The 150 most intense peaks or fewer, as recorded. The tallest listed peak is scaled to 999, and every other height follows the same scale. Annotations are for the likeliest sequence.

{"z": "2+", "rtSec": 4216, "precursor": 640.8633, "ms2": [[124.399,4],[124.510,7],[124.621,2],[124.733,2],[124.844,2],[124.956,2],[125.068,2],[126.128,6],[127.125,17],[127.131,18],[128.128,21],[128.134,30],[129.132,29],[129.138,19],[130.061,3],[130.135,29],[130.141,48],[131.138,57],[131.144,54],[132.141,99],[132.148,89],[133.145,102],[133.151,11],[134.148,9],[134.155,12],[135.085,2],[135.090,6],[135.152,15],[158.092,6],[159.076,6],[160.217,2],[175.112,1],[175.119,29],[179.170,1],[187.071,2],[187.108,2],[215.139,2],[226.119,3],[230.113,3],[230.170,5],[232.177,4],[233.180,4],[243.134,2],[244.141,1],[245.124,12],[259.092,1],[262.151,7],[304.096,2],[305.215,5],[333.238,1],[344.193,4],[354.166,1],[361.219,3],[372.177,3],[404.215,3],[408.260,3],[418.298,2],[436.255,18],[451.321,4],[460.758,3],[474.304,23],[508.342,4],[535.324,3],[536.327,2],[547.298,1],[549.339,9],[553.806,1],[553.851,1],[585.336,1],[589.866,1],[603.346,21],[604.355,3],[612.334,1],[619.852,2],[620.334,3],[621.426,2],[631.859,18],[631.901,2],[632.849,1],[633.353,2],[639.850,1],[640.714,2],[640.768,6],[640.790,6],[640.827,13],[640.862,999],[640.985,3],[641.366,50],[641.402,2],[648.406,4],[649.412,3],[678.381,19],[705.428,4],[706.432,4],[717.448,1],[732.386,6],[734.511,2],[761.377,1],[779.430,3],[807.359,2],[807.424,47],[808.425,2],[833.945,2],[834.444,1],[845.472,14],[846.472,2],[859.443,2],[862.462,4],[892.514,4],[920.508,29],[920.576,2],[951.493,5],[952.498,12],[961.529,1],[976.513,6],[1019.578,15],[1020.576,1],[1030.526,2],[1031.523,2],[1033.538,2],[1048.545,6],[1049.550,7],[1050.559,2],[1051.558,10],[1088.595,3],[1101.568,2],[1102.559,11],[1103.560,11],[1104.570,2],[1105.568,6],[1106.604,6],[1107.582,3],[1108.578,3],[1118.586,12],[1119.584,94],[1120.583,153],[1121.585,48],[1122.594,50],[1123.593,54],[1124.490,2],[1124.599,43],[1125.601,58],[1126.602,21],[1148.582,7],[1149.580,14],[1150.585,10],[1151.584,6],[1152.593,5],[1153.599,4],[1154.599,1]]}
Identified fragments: 175.119: y1 +R, 262.151: y2 +S, 361.219: y3 +V, 474.304: y4 +L, 603.346: y5 +E, 732.386: y6 +E, 845.472: y7 +L, 436.255: b1 +[+304.2071]-M, 549.339: b2 +L, 678.381: b3 +E, 807.424: b4 +E, 920.508: b5 +L, 1019.578: b6 +V, 1106.604: b7 +S, 158.092: y1-NH3, 244.141: y2-H2O, 245.124: y2-NH3, 344.193: y3-NH3, 585.336: y5-H2O, 1088.595: b7-H2O, 408.260: a1, 779.430: a4, 892.514: a5, 631.859: precursor-H2O++, 640.862: precursor++, 354.166: int(LEE-H2O), 372.177: int(LEE), 305.215: whole tag, 126.128: tag reporter, 127.125: tag reporter, 127.131: tag reporter, 128.128: tag reporter, 128.134: tag reporter, 129.132: tag reporter, 129.138: tag reporter, 130.135: tag reporter, 130.141: tag reporter, 131.138: tag reporter, 131.144: tag reporter, 132.141: tag reporter, 132.148: tag reporter, 133.145: tag reporter, 133.151: tag reporter, 134.148: tag reporter, 134.155: tag reporter, 135.152: tag reporter, 604.355: y5 M+1, 641.366: precursor++ M+1, 808.425: b4 M+1, 846.472: y7 M+1, 1020.576: b6 M+1
Sequence: [+304.2071]-MLEELVSR
Certainty: very strong
Calculated mass: 1279.7131 Da | Precursor mass error: -0.8 ppm | Share of listed intensity explained: 70% | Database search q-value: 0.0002 | Residues whose order the peaks leave open: none

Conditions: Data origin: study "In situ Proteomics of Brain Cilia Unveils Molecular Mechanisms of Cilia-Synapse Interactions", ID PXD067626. The specimen is from Mus musculus. The digest was prepared with trypsin. Fragmentation was carried out by HCD.